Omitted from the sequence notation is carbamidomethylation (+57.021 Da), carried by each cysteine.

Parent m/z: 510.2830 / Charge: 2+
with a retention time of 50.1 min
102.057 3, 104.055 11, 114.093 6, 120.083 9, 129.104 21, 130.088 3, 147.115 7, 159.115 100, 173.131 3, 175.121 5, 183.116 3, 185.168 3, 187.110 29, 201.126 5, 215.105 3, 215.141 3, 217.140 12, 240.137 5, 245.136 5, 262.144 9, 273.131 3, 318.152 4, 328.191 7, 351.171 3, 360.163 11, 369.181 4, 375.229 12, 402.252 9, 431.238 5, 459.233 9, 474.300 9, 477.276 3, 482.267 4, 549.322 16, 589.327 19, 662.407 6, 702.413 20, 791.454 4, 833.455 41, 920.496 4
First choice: SVMIDVLDK
Confidence: 0.99
Modifications: none
Bond coverage: 7 of 8
Protein's organism: Brochothrix thermosphacta
Identified fragments: 159.115 a_2, 833.455 y_7, 187.110 b_2, 129.104 y_1-H2O, 702.413 y_6, 589.327 y_5, 217.140 int(MI-CO), 375.229 y_3, 104.055 Imm-M, 360.163 int(MID), 474.300 y_4, 262.144 y_2, 459.233 int(VMID), 147.115 y_1, 328.191 int(IDV), 431.238 b_4, 245.136 int(MI), 318.152 b_3, 215.105 int(DV), 130.088 y_1-NH3

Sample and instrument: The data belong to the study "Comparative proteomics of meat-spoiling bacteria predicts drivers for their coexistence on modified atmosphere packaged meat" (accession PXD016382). The proteins underwent trypsin digestion. Recorded with HCD fragmentation (instrument: Q Exactive HF-X).